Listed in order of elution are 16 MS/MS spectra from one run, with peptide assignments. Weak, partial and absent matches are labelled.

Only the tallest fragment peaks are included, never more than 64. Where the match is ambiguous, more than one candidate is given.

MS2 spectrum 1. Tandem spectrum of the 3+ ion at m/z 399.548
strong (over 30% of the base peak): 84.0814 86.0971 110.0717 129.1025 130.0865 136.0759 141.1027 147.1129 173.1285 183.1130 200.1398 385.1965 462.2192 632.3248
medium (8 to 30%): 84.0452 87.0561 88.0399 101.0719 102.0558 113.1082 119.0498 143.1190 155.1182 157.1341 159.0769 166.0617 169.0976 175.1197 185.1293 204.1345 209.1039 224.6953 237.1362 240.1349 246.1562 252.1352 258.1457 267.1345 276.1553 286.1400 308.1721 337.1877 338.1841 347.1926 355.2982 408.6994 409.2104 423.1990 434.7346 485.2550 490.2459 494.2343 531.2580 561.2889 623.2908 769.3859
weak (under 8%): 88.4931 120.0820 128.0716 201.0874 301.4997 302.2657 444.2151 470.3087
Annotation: y1 = 147.11, y2 = 276.16, y3 = 347.19, y4 = 462.22, y5 = 561.29, y6 = 632.32, y7 = 769.39, y7++ = 385.20, y8++ = 434.73, y9++ = 485.26, y1-H2O = 129.10, y1-NH3 = 130.09, y2-H2O = 258.15, a1 = 87.06, a2 = 200.14, int. AE = 201.09, int. HA = 209.10, int. VH = 237.14, int. AVD = 286.14, int. VHA = 308.17, int. TVH = 338.18, int. HAVD = 423.20, Imm-E-H2O = 84.05, Imm-K-NH3 = 84.08, Imm-L/I = 86.10, Imm-D = 88.04, Imm-E = 102.06, Imm-H = 110.07
Proposed peptide: NLTVHAVDAEK
Confidence: near certain, 99%
PTMs: none | Calculated mass: 1195.6197 Da | Precursor neutral mass: 1195.622 Da

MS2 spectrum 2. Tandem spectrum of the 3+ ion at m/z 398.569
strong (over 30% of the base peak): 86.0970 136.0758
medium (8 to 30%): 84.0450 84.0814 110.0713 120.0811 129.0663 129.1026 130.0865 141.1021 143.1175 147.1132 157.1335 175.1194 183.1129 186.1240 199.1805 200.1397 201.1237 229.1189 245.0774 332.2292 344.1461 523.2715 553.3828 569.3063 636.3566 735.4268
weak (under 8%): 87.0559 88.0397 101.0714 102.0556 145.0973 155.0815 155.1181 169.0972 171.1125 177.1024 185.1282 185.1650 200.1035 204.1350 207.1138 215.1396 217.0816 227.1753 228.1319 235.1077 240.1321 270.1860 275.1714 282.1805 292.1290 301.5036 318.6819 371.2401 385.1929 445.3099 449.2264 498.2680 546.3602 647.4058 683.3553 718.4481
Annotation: y1 = 147.11, y2 = 332.23, y3 = 445.31, y4 = 546.36, y5 = 647.41, y6 = 718.45, b2 = 185.13, y1-H2O = 129.10, y1-NH3 = 130.09, a2 = 157.13, int. AGA = 200.10, int. GAY = 292.13, Imm-K-NH3 = 84.08, Imm-L/I = 86.10, Imm-Y = 136.08
Proposed peptide: LAGAYATTLK(cam)K
Confidence: likely, 75%
Precursor neutral mass: 1192.685 Da

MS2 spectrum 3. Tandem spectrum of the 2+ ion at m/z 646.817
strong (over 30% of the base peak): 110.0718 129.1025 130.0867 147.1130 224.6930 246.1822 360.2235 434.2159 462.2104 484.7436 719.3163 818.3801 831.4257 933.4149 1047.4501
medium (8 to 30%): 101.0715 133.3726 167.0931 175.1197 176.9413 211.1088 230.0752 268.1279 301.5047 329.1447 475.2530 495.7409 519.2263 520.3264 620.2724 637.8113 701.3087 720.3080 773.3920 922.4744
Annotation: y1 = 147.11, y2 = 246.18, y3 = 360.22, y4 = 475.25, y8 = 831.43, y9++ = 484.74, b2 = 211.11, b3 = 268.13, b5 = 462.21, b6 = 519.23, b8 = 719.32, b9 = 818.38, b10 = 933.41, b11 = 1047.45, y1-H2O = 129.10, y1-NH3 = 130.09, b8-H2O = 701.31, a5 = 434.22, prec-H2O++ = 637.81, int. DN = 230.08, int. VDN = 329.14, Imm-H = 110.07
Proposed peptide: IN(-nh3)GGHGEAVDNVK
Confidence: likely, 75%
Precursor neutral mass: 1291.619 Da

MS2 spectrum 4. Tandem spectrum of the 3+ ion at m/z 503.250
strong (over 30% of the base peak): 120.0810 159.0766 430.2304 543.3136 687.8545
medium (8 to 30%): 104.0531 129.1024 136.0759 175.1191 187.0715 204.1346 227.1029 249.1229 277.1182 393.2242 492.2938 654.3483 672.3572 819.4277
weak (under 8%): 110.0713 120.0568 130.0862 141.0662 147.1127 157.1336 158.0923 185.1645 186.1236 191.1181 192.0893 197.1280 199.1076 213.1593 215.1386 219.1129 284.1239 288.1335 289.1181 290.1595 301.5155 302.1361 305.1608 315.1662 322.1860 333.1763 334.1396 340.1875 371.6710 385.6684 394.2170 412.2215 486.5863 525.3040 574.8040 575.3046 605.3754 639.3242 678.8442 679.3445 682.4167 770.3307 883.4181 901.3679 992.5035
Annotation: y1 = 175.12, y2 = 322.19, y3 = 393.22, y4 = 492.29, y5 = 605.38, y8 = 992.50, y9++ = 574.80, y10++ = 639.32, y11++ = 687.85, b7 = 901.37, y1-NH3 = 158.09, y2-NH3 = 305.16, y11-H2O++ = 678.84, y11-NH3++ = 679.34, int. PEREEE = 770.33, Imm-M = 104.05, Imm-F = 120.08, y9++ isotope = 575.30
Proposed peptide: MPEREEEIVAFR as its M+2 isotope
Confidence: very likely, 90%
PTMs: none | Calculated mass: 1504.7344 Da | Precursor neutral mass: 1506.728 Da (M+2 peak)

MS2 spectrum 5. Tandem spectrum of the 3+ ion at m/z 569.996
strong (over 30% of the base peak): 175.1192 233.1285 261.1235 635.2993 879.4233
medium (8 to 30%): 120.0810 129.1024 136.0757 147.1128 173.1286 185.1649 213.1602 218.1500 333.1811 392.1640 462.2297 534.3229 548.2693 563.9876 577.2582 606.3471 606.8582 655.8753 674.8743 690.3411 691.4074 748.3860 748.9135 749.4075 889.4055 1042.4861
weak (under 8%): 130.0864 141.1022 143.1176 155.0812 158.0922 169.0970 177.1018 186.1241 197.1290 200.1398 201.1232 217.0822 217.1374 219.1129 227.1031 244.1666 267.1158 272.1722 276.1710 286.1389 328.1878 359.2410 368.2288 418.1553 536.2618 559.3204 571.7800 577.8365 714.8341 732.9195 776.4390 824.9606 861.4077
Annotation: y1 = 175.12, y3 = 359.24, y5 = 559.32, b12++ = 674.87, y1-NH3 = 158.09, y6-NH3++ = 328.19, prec-NH3+++ = 563.99
Proposed peptide: RSPLREPAQLAELAR as its M+1 isotope
Confidence: toss-up, 45%
Precursor neutral mass: 1706.966 Da (M+1 peak)

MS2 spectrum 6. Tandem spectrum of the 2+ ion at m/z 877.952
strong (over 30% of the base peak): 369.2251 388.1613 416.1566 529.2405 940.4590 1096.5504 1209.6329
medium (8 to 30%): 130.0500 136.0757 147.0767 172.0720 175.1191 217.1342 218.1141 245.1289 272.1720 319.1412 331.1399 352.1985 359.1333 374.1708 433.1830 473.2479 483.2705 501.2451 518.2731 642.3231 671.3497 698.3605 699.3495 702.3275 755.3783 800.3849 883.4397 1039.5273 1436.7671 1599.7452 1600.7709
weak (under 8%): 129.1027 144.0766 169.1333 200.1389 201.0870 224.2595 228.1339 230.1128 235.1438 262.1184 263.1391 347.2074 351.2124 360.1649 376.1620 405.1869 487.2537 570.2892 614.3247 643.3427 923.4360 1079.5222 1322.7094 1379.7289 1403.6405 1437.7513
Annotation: y1 = 175.12, y2 = 272.17, y3 = 369.23, y4 = 483.27, y6 = 698.36, y7 = 755.38, y8 = 883.44, y9 = 940.46, y10 = 1039.53, y11 = 1096.55, y12 = 1209.63, y13 = 1322.71, y14 = 1379.73, y15 = 1436.77, b2 = 172.07, b3 = 319.14, b4 = 376.16, b5 = 433.18, y3-H2O = 351.21, y3-NH3 = 352.20, y9-NH3 = 923.44, y11-NH3 = 1079.52, a2 = 144.08, a5 = 405.19, int. GGI = 228.13, int. GFG = 262.12
Proposed peptide: (cam)-GGFGGILGVGQGSQNPPR
Confidence: toss-up, 45%
Precursor neutral mass: 1753.889 Da

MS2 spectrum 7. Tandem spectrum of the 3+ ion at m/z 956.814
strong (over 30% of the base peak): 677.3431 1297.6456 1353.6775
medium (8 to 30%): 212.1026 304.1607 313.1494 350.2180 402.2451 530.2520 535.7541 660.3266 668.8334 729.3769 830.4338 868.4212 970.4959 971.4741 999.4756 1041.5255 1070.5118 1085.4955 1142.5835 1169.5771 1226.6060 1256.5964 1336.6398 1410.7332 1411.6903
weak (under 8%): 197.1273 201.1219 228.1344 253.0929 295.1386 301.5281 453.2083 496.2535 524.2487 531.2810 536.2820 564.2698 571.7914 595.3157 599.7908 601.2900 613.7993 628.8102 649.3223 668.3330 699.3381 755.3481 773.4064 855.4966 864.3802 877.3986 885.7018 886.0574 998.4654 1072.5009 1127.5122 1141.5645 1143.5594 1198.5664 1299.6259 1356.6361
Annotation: none made
Proposed peptide: not identified
Precursor neutral mass: 2867.420 Da

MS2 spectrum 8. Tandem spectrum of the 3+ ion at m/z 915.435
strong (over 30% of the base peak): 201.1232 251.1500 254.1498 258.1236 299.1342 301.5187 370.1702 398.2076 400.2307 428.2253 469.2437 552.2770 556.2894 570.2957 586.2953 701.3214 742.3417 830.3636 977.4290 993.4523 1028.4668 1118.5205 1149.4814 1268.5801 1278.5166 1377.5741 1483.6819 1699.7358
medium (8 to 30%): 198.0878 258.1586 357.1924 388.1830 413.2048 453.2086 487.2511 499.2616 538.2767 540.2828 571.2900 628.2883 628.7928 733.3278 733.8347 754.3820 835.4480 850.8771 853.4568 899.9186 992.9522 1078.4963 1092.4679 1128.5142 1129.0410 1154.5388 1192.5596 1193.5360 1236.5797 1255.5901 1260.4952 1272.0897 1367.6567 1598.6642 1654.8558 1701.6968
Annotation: y4 = 428.23, y5 = 499.26, y6 = 570.30, y11 = 1118.52, y12 = 1255.59, y12++ = 628.29, y14 = 1483.68, y14++ = 742.34, y16 = 1699.74, y17++ = 899.92, y18++ = 992.95, y19++ = 1028.47, y21++ = 1128.51, y23++ = 1192.56, b2 = 201.12, b6 = 487.25, y14-H2O++ = 733.33, y14-NH3++ = 733.83, b3-H2O = 254.15, b5-H2O = 398.21, b6-H2O = 469.24, b21-NH3++ = 1078.50, int. VAW = 357.19, int. VTDP = 413.20, y12++ isotope = 628.79, y18++ isotope = 993.45
Proposed peptide: VTASGATVAWVTDPMHGNTFEAASGHK as its M+2 isotope
Confidence: very likely, 90%
PTMs: none | Calculated mass: 2741.2868 Da | Precursor neutral mass: 2743.283 Da (M+2 peak)

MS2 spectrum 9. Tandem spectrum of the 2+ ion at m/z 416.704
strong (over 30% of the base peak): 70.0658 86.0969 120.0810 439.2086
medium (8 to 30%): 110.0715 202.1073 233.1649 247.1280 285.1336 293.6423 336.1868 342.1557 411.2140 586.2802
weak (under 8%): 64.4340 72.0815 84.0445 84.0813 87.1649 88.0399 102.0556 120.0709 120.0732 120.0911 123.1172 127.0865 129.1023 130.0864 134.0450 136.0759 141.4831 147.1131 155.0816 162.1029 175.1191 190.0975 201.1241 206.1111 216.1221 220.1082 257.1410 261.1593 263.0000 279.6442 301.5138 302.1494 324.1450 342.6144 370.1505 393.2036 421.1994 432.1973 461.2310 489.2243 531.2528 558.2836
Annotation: y1 = 134.05, y2 = 247.13, y4 = 531.25, b2 = 155.08, b3 = 302.15, b4 = 439.21, b4++ = 220.11, b5 = 586.28, b5++ = 293.64, b4-H2O = 421.20, a2 = 127.09, a4 = 411.21, a5 = 558.28, int. FL-CO = 233.16, int. FH-CO = 257.14, int. FL = 261.16, int. FH = 285.13, int. GFH = 342.16, int. GFHF = 489.22, Imm-P = 70.07, Imm-L/I = 86.10, Imm-D = 88.04, Imm-H = 110.07, Imm-F = 120.08
Proposed peptide: PGFHFLD
Confidence: likely, 75%
Precursor neutral mass: 831.393 Da

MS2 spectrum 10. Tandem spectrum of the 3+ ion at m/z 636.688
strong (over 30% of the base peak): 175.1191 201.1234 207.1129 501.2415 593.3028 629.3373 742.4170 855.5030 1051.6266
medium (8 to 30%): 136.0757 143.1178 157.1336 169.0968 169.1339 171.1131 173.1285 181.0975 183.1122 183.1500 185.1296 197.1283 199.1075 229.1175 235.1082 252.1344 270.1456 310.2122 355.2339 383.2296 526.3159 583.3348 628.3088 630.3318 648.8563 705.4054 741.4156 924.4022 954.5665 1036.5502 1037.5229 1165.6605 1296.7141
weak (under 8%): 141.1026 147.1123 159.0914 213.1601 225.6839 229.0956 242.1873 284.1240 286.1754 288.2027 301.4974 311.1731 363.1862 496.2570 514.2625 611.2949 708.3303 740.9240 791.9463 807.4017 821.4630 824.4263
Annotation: y1 = 175.12, y5 = 501.24, y6 = 629.34, y7 = 742.42, y8 = 855.50, y9 = 954.57, y10 = 1051.63, y10++ = 526.32, y11 = 1165.66, y11++ = 583.33, y12 = 1296.71, y12++ = 648.86, y13++ = 705.41, y14++ = 740.92, b2 = 229.12, a2 = 201.12, int. AL-CO = 157.13, int. PV-CO = 169.13, int. PT-CO = 171.11, int. PT-H2O = 181.10, int. AL = 185.13, int. PV = 197.13, int. PT = 199.11, int. VL = 213.16, int. LK = 242.19, int. PTA-H2O = 252.13, int. PTA = 270.15, int. TAL = 286.18, int. PVL = 310.21, int. NPV = 311.17, int. PTAL = 383.23, int. PTALMN = 628.31
Proposed peptide: VEPTALMNPVLLKPGGDR as its M+1 isotope
Confidence: near certain, 99%
PTMs: none | Calculated mass: 1906.0346 Da | Precursor neutral mass: 1907.042 Da (M+1 peak)

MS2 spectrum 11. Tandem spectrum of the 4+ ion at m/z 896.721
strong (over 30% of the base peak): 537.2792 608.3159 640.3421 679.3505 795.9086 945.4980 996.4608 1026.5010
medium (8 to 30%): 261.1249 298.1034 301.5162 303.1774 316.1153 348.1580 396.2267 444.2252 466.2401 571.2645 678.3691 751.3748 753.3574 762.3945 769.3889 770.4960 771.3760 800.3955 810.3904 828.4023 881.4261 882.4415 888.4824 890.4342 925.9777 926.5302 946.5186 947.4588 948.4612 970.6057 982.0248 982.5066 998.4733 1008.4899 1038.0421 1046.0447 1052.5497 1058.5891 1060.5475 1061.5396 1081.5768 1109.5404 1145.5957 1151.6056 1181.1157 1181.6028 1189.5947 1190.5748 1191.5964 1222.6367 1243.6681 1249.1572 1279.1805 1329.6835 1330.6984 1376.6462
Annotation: y4 = 444.23, y6 = 640.34, y7 = 769.39, y17++ = 982.02, y18++ = 1046.04, y19++ = 1081.58, y20++ = 1145.60, y21++ = 1181.12, y23++ = 1279.18, y24++ = 1329.68, b5 = 571.26, b7 = 771.38, b8 = 828.40, b10 = 1026.50, b12 = 1222.64, b20++ = 1038.04, y7-H2O = 751.37, b7-H2O = 753.36, b8-H2O = 810.39, b10-H2O = 1008.49, b24-H2O++ = 1249.16, int. PVAQ = 396.23
Proposed peptide: ARPMDLSGPTPVAQAQLNARPEITWLEPVPDGR as its M+1 isotope
Confidence: very likely, 90%
PTMs: none | Calculated mass: 3581.8413 Da | Precursor neutral mass: 3582.855 Da (M+1 peak)

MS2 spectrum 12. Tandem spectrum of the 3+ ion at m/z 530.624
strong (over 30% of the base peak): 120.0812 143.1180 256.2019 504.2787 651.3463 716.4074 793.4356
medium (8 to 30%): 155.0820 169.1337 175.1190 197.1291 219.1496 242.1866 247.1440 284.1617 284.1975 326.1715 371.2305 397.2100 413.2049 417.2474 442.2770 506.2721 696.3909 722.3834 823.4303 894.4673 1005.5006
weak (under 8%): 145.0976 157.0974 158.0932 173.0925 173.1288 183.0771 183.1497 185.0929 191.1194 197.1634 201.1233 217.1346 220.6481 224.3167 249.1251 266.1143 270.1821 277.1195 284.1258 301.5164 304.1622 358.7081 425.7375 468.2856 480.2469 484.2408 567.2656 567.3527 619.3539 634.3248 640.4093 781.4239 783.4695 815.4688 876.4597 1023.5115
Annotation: y1 = 175.12, y2 = 304.16, y3 = 417.25, y4 = 504.28, y5 = 651.35, y6 = 722.38, y7 = 823.43, y8 = 894.47, y9 = 1023.51, b2 = 284.20, b3 = 371.23, b4 = 468.29, b5 = 567.35, b6 = 696.39, y1-NH3 = 158.09, y5-NH3 = 634.32, y8-H2O = 876.46, y9-H2O = 1005.50, a1 = 143.12, a2 = 256.20, int. AT-CO = 145.10, int. AT-H2O = 155.08, int. SP-CO = 157.10, int. PV-CO = 169.13, int. AT = 173.09, int. LS-CO = 173.13, int. SP = 185.09, int. PV = 197.13, int. LS = 201.12, int. SPV = 284.16, int. PVE = 326.17, int. PVEA = 397.21, int. SPVE = 413.20, Imm-F = 120.08
Proposed peptide: (cam)-ILSPVEATAFSLER
Confidence: likely, 70%
Precursor neutral mass: 1588.850 Da

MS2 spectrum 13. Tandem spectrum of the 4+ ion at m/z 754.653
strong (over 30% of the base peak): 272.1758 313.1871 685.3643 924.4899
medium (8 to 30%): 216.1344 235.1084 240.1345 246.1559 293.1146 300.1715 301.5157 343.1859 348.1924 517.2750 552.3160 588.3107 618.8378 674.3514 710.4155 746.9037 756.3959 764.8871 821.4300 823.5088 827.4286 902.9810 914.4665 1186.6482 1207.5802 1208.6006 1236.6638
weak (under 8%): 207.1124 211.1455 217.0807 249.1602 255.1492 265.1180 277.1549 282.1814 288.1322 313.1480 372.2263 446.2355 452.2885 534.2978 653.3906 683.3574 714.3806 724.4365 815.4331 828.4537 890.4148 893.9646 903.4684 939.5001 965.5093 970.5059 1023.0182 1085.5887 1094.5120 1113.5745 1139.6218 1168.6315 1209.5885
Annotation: y2 = 246.16, y4 = 446.24, y5 = 517.28, y6 = 588.31, y7 = 685.36, y7++ = 343.19, y8 = 756.40, y9 = 827.43, y10 = 924.49, y12 = 1139.62, y13 = 1236.66, y13++ = 618.84, y14++ = 683.36, y15++ = 764.89, y16++ = 821.43, y17++ = 914.47, b4 = 372.23, b7 = 653.39, b8 = 710.42, b9 = 823.51, b11 = 1085.59, b12 = 1186.65, y14-H2O++ = 674.35, b11-H2O++ = 534.30, b12-H2O = 1168.63, a3 = 216.13, int. PL = 211.15, int. DT = 217.08, int. PAA = 240.13, int. LY-CO = 249.16, int. YE-CO = 265.12, int. WL-CO = 272.18, int. LY = 277.15, int. PLA = 282.18, int. TW = 288.13, int. YE = 293.11, int. WL = 300.17, int. PSK = 313.19, int. PLAGL = 452.29, int. PSKPAA = 552.32
Proposed peptide: VSGKPLAGLFDTWLYEPSKPAAPAAAEAR as its M+2 isotope
Confidence: near certain, 99%
PTMs: none | Calculated mass: 3012.5709 Da | Precursor neutral mass: 3014.583 Da (M+2 peak)

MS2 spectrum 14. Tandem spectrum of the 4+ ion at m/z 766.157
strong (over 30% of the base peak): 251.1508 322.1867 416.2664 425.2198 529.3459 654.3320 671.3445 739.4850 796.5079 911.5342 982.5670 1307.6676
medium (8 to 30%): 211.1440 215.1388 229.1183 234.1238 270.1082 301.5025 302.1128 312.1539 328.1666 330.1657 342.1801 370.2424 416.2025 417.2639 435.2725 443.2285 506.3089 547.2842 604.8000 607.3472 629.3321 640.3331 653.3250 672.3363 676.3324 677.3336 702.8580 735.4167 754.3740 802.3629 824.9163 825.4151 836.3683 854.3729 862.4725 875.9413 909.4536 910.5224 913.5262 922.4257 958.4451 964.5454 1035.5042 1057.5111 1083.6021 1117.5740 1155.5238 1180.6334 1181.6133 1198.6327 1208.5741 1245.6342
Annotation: y4 = 416.27, y5 = 529.35, y7 = 739.49, y7++ = 370.24, y8 = 796.51, y9 = 911.53, y10 = 982.57, y11 = 1083.60, y12 = 1198.63, b2 = 251.15, b3 = 322.19, b4 = 435.27, b5 = 506.31, b6 = 607.35, b8 = 735.42, b11++ = 547.28, b12 = 1208.57, b12++ = 604.80, b13 = 1307.67, b13++ = 654.33, b14++ = 702.86, b16++ = 824.92, y10-H2O = 964.55, y12-H2O = 1180.63, y12-NH3 = 1181.61, b4-H2O = 417.26, int. PL = 211.14, int. TL = 215.14, int. LD = 229.12, int. DGP = 270.11, int. DVP = 312.15, int. TLD = 330.17, int. PPF = 342.18, int. PPFT = 443.23, int. PPFTLD = 671.34, b16++ isotope = 825.42
Proposed peptide: IHALATGAKDDDVPPFTLDTADGPLLGALR as its M+1 isotope
Confidence: near certain, 99%
PTMs: none | Calculated mass: 3059.5928 Da | Precursor neutral mass: 3060.599 Da (M+1 peak)

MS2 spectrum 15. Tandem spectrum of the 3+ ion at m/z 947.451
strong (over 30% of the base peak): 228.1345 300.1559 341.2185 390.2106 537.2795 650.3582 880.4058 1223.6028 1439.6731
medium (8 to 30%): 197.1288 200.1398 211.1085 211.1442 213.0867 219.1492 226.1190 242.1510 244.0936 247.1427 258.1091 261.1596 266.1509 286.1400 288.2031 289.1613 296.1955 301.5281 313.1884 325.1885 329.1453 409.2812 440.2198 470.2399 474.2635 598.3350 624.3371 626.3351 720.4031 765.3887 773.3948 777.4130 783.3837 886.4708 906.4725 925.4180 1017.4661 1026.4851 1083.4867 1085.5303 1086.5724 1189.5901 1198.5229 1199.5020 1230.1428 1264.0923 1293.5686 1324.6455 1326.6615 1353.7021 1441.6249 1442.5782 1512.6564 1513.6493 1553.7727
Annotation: y3 = 289.16, y4 = 390.21, y5 = 537.28, y6 = 650.36, y7 = 765.39, y8 = 925.42, y9 = 1026.49, y10 = 1083.49, y11 = 1198.52, y13 = 1442.58, y14 = 1513.65, y24++ = 1264.09, b3 = 313.19, int. PAG = 226.12, int. PPA = 266.15, int. PPAGF = 470.24
Proposed peptide: LAQPPAGFGVFLQAN(deam)EDGTC(cam)DIFTGGR as its M+1 isotope
Confidence: likely, 65%
Not ruled out: LAQPPAGFGVFLQ(deam)ANEDGTC(cam)DIFTGGR as its M+1 isotope, long shot, 20%
Precursor neutral mass: 2839.331 Da (M+1 peak)

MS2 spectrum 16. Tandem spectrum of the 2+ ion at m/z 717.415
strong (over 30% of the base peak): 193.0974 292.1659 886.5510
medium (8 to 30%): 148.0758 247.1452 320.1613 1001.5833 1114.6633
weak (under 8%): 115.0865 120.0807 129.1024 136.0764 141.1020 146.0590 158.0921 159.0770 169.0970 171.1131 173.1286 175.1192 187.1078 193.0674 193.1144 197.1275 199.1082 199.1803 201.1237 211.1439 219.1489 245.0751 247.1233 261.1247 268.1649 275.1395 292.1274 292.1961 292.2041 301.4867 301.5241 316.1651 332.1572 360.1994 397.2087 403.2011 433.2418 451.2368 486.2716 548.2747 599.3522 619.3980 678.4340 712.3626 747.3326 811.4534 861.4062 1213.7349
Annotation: y1 = 175.12, y5 = 619.40, y8 = 886.55, y9 = 1001.58, y10 = 1114.66, y11 = 1213.73, b2 = 320.16, b3 = 433.24, b4 = 548.27, y1-NH3 = 158.09, a1 = 193.10, a2 = 292.17, int. PA-CO = 141.10, int. PA = 169.10, int. AV = 171.11, int. VF-CO = 219.15, int. VF = 247.15, int. PAV = 268.16, int. LDPA = 397.21, int. PAVFA = 486.27, int. PAVFAI = 599.35, Imm-F = 120.08, Imm-Y = 136.08
Proposed peptide: (cam)-YVLDPAVFAILR
Confidence: very likely, 85%
PTMs: carbamidomethylation on the N-terminus | Calculated mass: 1432.8078 Da | Precursor neutral mass: 1432.815 Da

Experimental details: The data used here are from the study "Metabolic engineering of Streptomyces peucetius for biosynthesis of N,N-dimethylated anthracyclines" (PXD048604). Sample organism: Streptomyces peucetius subsp. caesius. The protease here was trypsin. For these measurements the instrument was Q Exactive HF and fragmentation was done by HCD.